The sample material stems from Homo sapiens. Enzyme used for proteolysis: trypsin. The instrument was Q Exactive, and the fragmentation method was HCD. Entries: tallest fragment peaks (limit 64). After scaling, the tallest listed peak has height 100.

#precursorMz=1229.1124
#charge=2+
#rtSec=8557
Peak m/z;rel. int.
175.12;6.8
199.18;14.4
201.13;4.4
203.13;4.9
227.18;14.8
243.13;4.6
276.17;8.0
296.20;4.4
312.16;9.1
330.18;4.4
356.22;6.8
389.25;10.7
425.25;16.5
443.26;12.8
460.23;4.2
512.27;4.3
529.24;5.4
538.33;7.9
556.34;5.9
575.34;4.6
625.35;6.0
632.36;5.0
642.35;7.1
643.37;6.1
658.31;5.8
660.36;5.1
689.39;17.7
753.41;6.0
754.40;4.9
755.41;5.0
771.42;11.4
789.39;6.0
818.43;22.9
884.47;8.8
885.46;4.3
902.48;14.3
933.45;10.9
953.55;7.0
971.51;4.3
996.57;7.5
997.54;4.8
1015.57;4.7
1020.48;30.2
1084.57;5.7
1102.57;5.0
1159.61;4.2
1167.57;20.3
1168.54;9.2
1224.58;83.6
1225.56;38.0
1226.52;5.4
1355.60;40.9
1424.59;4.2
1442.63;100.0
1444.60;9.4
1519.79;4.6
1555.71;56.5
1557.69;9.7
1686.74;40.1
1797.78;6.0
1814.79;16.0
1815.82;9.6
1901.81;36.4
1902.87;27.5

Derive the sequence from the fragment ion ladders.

The precursor ion (m/z 1229.1124, charge 2+) has a neutral mass of 2456.210 Da.

y ions in order from the C-terminus, measured from water plus a proton (19.018):
y1 175.12: +156.10 = R
y2 276.17: +101.05 = T
y3 389.25: +113.08 = L/I
y4 575.34: +186.09 = W
y5 632.36: +57.02 = G
y6 689.39: +57.03 = G
y7 818.43: +129.04 = E
y8 933.45: +115.02 = D
y9 1020.48: +87.03 = S
y10 1167.57: +147.09 = F
y11 1224.58: +57.01 = G
Step from the final y ion to the whole peptide (MH+): 1232.64 = residues not identified by this step

b ladder as read from the N-terminus, with a proton (1.007) as the base:
b2 227.18: +226.17 = possibly L/I + L/I
b3 356.22: +129.04 = E
b4 443.26: +87.04 = S
b5 556.34: +113.08 = L/I
b6 643.37: +87.03 = S
b7 771.42: +128.05 = Q
b8 902.48: +131.06 = M
b9 1015.57: +113.09 = L/I

b 1015.57 plus y 1224.58 differs from the neutral mass plus two protons by 218.07 = possibly A + M(+15.99), or M + S (order not shown)

From these steps alone: [gap 226.17]ESLSQML[gap 218.07]GFSDEGGWLTR. Each L may be isoleucine.

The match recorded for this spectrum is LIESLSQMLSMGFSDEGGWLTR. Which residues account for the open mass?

- LI: calculated 226.168, observed 226.17
- SM: calculated 218.073, observed 218.07
Peptide mass: 2456.172 Da (calculated).

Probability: 0.99
Annotated peaks: 1442.63 y13; 1224.58 y11; 1555.71 y14; 1355.60 y12; 1686.74 y15; 1020.48 y9; 818.43 y7; 1167.57 y10; 689.39 y6; 425.25 b4-H2O; 1814.79 y16; 227.18 b2; 199.18 a2; 902.48 b8; 443.26 b4; 771.42 b7; 933.45 y8; 389.25 y3; 884.47 b8-H2O; 276.17 y2; 538.33 b5-H2O; 356.22 b3; 175.12 y1; 643.37 b6; 753.41 b7-H2O; 1797.78 y16-NH3; 625.35 b6-H2O; 556.34 b5; 1084.57 b10-H2O; 632.36 y5; 1102.57 b10; 754.40 b7-NH3; 997.54 b9-H2O; 1015.57 b9; 243.13 internal IE; 575.34 y4; 201.13 internal SL; 885.46 b8-NH3; 460.23 internal LSQM